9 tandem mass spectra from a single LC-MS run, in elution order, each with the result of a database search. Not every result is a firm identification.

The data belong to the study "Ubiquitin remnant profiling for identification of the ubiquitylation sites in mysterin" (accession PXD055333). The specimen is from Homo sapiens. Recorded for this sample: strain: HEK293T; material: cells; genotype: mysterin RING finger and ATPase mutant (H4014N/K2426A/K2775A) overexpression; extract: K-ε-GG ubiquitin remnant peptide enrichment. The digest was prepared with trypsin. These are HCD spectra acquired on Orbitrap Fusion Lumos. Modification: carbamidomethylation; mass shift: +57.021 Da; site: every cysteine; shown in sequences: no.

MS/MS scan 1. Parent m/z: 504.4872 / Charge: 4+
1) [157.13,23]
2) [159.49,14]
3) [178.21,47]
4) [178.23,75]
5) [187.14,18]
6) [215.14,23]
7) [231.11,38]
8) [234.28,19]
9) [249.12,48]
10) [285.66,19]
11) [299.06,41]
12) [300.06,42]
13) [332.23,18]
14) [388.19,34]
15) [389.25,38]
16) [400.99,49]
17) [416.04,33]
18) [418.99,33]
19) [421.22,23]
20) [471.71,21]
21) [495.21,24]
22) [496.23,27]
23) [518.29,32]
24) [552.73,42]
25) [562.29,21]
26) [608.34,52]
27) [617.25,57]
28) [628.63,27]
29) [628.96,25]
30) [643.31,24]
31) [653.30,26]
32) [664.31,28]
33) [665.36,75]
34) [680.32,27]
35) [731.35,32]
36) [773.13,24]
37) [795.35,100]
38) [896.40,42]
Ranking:
#1 EFEKDKDDDEVFEK(gg)K [possible, 55%]
Assignments: 389.25 = y2 | 518.29 = y3 | 665.36 = y4 | 495.21 = b8-18(2+) | 552.73 = b9-18(2+) | 617.25 = b10-18(2+) | 249.12 = a2

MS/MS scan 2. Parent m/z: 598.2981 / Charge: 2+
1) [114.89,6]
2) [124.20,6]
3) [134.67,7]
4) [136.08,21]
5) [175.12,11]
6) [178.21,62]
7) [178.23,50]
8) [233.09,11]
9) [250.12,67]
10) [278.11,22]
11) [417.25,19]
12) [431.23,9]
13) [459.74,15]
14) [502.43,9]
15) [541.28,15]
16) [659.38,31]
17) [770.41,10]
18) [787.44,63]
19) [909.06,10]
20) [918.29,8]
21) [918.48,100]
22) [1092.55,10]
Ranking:
#1 NYMQK(gg)LER [confident, 99%]
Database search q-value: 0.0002; Protein match: Myeloid leukemia factor 1 (MLF1, P58340); Taxon: Homo sapiens; Stretches of unproven order: L6-E7
Assignments: 175.12 = y1 | 417.25 = y3 | 659.38 = y4 | 787.44 = y5 | 918.48 = y6 | 459.74 = y6(2+) | 541.28 = y7(2+) | 278.11 = b2 | 770.41 = y5-17 | 250.12 = a2 | 136.08 = imm. Y

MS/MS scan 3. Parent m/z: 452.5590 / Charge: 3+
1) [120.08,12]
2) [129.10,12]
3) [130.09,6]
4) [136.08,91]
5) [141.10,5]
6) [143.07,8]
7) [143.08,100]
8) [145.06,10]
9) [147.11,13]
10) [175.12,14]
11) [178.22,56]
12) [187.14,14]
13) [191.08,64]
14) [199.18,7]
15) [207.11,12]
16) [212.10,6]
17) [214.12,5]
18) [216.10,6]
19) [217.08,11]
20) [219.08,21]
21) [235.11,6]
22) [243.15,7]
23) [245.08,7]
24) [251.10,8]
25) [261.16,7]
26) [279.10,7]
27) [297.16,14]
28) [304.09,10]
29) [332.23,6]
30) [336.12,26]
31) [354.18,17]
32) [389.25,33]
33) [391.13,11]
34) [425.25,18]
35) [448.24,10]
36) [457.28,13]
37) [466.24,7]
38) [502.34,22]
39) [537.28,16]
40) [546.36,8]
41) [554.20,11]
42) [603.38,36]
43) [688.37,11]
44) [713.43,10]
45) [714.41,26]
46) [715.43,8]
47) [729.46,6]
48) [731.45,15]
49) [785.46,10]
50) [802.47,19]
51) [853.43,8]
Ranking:
#1 SMGDYAQTLK(gg)K [confident, 99%]
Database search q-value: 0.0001; Protein match: Transmembrane protein 209 (TMEM209, Q96SK2); Taxon: Homo sapiens; Stretches of unproven order: S1-M2, G3-D4
Assignments: 147.11 = y1 | 389.25 = y2 | 502.34 = y3 | 603.38 = y4 | 731.45 = y5 | 802.47 = y6 | 219.08 = b2 | 391.13 = b4 | 554.20 = b5 | 129.10 = y1-18 | 130.09 = y1-17 | 713.43 = y5-18 | 714.41 = y5-17 | 785.46 = y6-17 | 191.08 = a2 | 207.11 = internal YA-28 | 235.11 = internal YA | 251.10 = internal DY-28 | 279.10 = internal DY | 304.09 = internal MGD | 336.12 = internal GDY | 457.28 = internal TLK(gg) | 136.08 = imm. Y

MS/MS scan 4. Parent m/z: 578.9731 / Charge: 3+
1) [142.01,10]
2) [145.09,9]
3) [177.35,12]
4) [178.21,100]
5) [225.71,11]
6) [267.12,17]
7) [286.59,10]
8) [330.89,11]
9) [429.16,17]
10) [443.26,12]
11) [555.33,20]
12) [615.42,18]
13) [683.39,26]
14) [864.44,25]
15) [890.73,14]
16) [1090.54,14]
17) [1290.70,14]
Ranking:
#1 RVEGIQYEDISK(gg)LA [possible, 60%]
Assignments: 555.33 = b5 | 683.39 = b6 | 1090.54 = b9

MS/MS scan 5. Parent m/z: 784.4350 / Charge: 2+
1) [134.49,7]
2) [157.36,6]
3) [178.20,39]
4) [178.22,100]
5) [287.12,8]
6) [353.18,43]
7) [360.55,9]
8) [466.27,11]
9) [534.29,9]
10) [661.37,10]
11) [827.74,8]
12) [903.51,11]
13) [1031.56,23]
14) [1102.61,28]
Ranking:
#1 (pyro)-QIQLAQK(gg)LEIMR [probable, 90%]
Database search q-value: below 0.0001; Protein match: Hepatocyte growth factor-regulated tyrosine kinase substrate (HGS, O14964); Taxon: Homo sapiens; Stretches of unproven order: Q1-Q3, L8-R12
Assignments: 661.37 = y5 | 903.51 = y6 | 1031.56 = y7 | 1102.61 = y8 | 353.18 = b3 | 466.27 = b4

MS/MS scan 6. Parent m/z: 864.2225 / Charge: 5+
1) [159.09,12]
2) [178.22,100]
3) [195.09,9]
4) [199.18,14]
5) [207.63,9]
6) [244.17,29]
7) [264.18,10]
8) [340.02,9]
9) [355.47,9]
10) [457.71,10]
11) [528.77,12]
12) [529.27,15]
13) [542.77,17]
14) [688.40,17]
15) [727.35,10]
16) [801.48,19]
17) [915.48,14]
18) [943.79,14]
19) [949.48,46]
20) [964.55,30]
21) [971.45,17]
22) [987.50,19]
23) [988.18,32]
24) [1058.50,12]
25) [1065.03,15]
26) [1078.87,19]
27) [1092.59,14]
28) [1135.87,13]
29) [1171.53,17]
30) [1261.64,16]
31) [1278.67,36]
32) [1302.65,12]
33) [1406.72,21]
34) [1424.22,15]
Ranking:
#1 GHQK(gg)EGYGLSWNPNLSGHLLSASDDHTICLWDISAVPK [probable, 90%]
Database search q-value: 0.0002; Protein match: Histone-binding protein RBBP4 (RBBP4, Q09028); Taxon: Homo sapiens; Stretches of unproven order: G1-H2, Q3-Y7, P13-L15, S16-L30, W31-V36, P37-K38
Assignments: 244.17 = y2 | 915.48 = y8 | 1261.64 = y23(2+) | 949.48 = y26(3+) | 987.50 = y27(3+) | 195.09 = b2 | 457.71 = b7(2+) | 971.45 = b8 | 542.77 = b9(2+) | 1171.53 = b10 | 727.35 = b12-18(2+) | 159.09 = imm. W

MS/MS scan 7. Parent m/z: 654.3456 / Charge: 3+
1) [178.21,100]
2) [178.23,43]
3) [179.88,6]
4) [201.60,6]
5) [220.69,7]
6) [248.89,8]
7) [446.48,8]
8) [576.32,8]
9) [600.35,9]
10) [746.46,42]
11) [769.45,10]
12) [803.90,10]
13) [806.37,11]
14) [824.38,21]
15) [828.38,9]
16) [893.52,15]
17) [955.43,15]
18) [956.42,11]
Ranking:
#1 ETHEVLDMLFPK(gg)FLK [probable, 85%]
#2 ETHEVLDMLFPKFLK(gg) [unlikely, 5%]
The peaks do not settle the modification site.
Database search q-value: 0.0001; Protein match: RUS family member 1 (RUSF1, Q96GQ5); Taxon: Homo sapiens; Stretches of unproven order: E1-D7, P11-K15
Assignments under the best match: 746.46 = y5 | 893.52 = y6 | 824.38 = b7 | 955.43 = b8 | 806.37 = b7-18 | 600.35 = internal LFPK(gg)

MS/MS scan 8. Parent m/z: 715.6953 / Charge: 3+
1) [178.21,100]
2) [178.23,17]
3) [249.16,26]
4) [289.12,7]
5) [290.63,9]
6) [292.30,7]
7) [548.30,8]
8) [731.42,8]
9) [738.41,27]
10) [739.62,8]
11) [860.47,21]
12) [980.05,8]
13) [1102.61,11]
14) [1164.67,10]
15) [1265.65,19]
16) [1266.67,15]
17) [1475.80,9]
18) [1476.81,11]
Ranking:
#1 IYDYDPLYK(gg)EALQMLR [probable, 90%]
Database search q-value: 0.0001; Stretches of unproven order: I1-D5, P6-L7, A11-R16
Assignments: 731.42 = y6 | 860.47 = y7 | 1102.61 = y8 | 1265.65 = y9 | 1475.80 = y11 | 738.41 = y11(2+) | 249.16 = a2 | 1476.81 = y11 13C

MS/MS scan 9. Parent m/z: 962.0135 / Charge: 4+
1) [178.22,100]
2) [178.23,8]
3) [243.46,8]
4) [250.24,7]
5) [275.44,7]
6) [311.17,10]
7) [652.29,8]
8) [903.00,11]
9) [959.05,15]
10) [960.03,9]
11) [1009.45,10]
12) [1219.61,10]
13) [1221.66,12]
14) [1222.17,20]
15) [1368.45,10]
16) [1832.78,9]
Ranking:
#1 K(gg)ELKSHIQSLPDLSLLPNVTGGLAPLPSAGDLFSTD [unlikely, 30%]
#2 KELK(gg)SHIQSLPDLSLLPNVTGGLAPLPSAGDLFSTD [unlikely, 25%]
The peaks do not settle the modification site.
Assignments under the best match: 1009.45 = y10 | 959.05 = b16(2+) | 1221.66 = b22(2+) | 1222.17 = b22(2+) 13C